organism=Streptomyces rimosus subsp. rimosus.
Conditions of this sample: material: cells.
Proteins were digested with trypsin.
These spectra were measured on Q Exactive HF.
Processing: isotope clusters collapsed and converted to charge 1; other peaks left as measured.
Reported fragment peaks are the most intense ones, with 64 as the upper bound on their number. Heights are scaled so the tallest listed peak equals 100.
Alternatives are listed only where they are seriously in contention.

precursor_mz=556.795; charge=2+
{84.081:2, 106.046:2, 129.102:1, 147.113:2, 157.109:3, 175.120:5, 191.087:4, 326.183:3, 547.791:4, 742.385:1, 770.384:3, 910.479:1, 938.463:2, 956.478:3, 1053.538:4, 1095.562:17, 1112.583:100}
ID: RPSQETAPAR
Probability: 90%
Mods: none
Molecular formula: C45H77N17O16
Cleavages seen: 3 of 9
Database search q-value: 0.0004
Source protein: 1,4-alpha-glucan branching enzyme GlgB (glgB, A0ABY3YZ73)
Residues: 9-18
Neutral mass: 1111.575 Da
Stretches of unproven order: P2-A7, P8-A9
Ion assignments:
157.11 → y1-H2O+
175.12 → y1+
326.18 → y3-NH3+
547.79 → p-H2O++
742.39 → a7+
770.38 → b7+
910.48 → a9+
938.46 → b9+
956.48 → y9+
1112.58 → p+